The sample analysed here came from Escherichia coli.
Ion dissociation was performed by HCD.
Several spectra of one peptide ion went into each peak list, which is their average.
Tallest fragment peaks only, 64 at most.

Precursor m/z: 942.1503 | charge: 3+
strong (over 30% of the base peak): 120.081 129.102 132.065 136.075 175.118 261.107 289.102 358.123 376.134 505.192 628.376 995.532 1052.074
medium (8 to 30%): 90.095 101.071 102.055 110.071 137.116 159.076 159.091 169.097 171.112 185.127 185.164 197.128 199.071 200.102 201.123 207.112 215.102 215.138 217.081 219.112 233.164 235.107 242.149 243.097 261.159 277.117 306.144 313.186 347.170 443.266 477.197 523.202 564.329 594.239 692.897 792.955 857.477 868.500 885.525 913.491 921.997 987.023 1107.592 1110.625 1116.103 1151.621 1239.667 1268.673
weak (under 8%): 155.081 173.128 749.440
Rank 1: [Carboxymethyl]-TESFAQLFEESLKEIETRPGSIVR, probability 0.99
Molecular formula: C124H198N32O43
Monoisotopic mass: 2823.4291 Da
Bonds covered: 15 of 23
Organism: Escherichia coli
Order taken from the database: T1-E2, K13-E14, I15-E16, T17-R18, P19-V23
Peak assignments: immonium Q (101.07); immonium E (102.06); immonium F (120.08); a1 (132.07); internal-PG (155.08); internal-SL-28 (173.13); y1 (175.12); internal-ES-18 (199.07); internal-AQ (200.10); internal-SL (201.12); internal-SF-28 (207.11); internal-ES (217.08); internal-FA (219.11); internal-LF-28 (233.16); internal-SF (235.11); internal-QL (242.15); a2 (261.11); internal-LF (261.16); internal-FE (277.12); b2 (289.10); internal-SFA (306.14); internal-AQL (313.19); internal-FAQ (347.17); b3-18 (358.12); b3 (376.13); y8^2 (443.27); b4-18 (505.19); b4 (523.20); y10^2 (564.33); b5 (594.24); y6 (628.38); y12^2 (692.90); y13^2 (749.44); y14^2 (792.96); y15^2 (857.48); y8-17 (868.50); y8 (885.53); y16-17^2 (913.49); y16^2 (922.00); y17-17^2 (987.02); y17^2 (995.53); y18^2 (1052.07); y19-17^2 (1107.59); y10-17 (1110.63); y19^2 (1116.10); y20^2 (1151.62); y11-17 (1239.67); y22^2 (1268.67)